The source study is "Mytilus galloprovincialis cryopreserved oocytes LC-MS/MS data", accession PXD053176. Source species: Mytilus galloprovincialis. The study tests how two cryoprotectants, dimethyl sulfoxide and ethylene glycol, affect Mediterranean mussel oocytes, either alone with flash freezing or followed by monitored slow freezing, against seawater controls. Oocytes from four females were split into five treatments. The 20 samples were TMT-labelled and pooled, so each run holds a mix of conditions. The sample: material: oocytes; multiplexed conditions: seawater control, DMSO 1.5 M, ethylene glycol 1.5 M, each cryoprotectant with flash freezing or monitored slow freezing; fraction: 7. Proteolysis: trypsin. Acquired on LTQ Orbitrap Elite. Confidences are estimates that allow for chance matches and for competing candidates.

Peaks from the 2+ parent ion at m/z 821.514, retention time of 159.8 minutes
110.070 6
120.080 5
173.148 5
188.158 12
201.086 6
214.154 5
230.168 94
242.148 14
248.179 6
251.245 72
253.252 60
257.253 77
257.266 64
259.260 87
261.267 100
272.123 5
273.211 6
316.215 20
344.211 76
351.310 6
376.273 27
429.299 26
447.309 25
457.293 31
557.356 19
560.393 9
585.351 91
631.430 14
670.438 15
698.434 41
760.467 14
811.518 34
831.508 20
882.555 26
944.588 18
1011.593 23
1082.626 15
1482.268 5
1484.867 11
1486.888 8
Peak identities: 201.09: int(AE), 214.15: int(IQ-CO), 230.17: tag ion, 242.15: int(IQ), 272.12: int(AEA), 316.22: a1+, 344.21: b1+, 376.27: y1+, 429.30: a2+, 447.31: y2+, 457.29: b2+, 557.36: a3+, 560.39: y3+, 585.35: b3+, 631.43: y4+, 670.44: a4+, 698.43: b4+, 760.47: y5+, 811.52: b5+, 831.51: y6+, 882.56: b6+, 944.59: y7+, 1011.59: b7+, 1082.63: b8+
Best match: [TMT6plex]-NIQILAEALAK[TMT6plex]
Estimated confidence: 99%
Not ruled out: none
PTMs: a TMT 6/10/11-plex tag on the N-terminus and a TMT 6/10/11-plex tag on K11
Bond coverage: 10 of 10
Source protein: Nicalin (MGAL_10B066072, A0A8B6BPE2)
Position in protein: 435-445